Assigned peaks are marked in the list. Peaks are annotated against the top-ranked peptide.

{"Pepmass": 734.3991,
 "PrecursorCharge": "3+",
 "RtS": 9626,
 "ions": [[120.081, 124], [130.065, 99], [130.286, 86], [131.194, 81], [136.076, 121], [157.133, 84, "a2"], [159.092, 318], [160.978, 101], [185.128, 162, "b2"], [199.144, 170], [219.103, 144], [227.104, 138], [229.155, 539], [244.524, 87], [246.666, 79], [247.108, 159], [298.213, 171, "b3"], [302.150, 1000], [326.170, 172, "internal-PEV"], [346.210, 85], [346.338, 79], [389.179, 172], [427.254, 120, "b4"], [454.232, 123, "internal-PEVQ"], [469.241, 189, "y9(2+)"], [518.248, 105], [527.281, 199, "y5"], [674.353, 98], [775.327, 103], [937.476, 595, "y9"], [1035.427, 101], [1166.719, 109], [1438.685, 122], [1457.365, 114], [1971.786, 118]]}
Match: ALLELPEVQASLPANQPDAPK - 0.90
Modifications: none; Chemical formula: C98H161N25O32; Calculated mass: 2200.1739 Da; Error: +0.7 ppm; Share of listed intensity explained: 29%; Protein match: Glutathione S-transferase zeta 1 (GSTZ1, A9TX47); Residues: 205-225; Taxon: Physcomitrium patens; Neutral mass: 2200.175 Da; Order taken from the database: A1-L2, L5-L12, P13-Q16, P17-K21

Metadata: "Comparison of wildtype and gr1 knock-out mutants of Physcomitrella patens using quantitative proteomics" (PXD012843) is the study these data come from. The analysed material came from Physcomitrium patens. Experimental condition: material: protonema; treatment: high light; time: 1 h; mixed genotypes: wild type background (plastid roGFP2 sensor line) and gr1 knockout. Digest: trypsin. Acquisition: HCD on Q Exactive.